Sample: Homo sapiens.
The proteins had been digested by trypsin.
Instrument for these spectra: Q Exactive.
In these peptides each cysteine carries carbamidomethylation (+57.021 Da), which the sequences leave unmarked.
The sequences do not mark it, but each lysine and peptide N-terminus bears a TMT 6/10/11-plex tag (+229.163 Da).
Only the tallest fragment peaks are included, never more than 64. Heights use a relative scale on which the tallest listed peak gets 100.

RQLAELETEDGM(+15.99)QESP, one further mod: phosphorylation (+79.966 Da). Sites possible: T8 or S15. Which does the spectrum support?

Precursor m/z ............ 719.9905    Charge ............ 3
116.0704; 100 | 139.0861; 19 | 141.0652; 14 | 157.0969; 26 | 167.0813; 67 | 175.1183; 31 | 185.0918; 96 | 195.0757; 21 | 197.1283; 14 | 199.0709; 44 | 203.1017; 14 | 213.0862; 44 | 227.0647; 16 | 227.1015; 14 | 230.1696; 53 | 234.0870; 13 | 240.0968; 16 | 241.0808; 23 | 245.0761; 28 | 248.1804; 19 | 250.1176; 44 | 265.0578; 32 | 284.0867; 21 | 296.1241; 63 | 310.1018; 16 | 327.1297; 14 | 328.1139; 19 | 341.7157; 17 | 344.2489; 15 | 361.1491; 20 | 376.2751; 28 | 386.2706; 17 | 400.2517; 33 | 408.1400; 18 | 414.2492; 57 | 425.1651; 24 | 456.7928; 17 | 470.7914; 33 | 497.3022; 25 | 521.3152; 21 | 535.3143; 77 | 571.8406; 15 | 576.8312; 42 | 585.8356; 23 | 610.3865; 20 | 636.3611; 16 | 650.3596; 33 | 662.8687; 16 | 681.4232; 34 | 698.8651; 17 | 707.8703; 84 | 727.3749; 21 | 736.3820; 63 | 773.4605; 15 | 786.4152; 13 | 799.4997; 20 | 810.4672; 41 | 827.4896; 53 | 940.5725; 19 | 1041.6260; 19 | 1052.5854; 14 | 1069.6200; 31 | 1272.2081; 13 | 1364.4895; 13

The modification must be on S15, not on T8, to fit b9++ at 650.3596, b10++ at 707.8703 and b11++ at 736.3820. S15 is the modified position, so the peptide reads RQLAELETEDGM(+15.99)QES(+79.97)P.

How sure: 99%
Peak labels: y1 116.0704 | y2-H3PO4 185.0918 | int(ED-H2O) 227.0647 | intact tag 230.1696 | int(ED) 245.0761 | y2-H2O 265.0578 | b1 386.2706 | b5++ 414.2492 | b6++ 470.7914 | b2-NH3 497.3022 | b7++ 535.3143 | b8-H2O++ 576.8312 | b8++ 585.8356 | b3-NH3 610.3865 | b9++ 650.3596 | b4-NH3 681.4232 | b10-H2O++ 698.8651 | b10++ 707.8703 | b11-H2O++ 727.3749 | b11++ 736.3820 | a5 799.4997 | b5-NH3 810.4672 | b5 827.4896 | b6 940.5725 | a7 1041.6260 | b7-NH3 1052.5854 | b7 1069.6200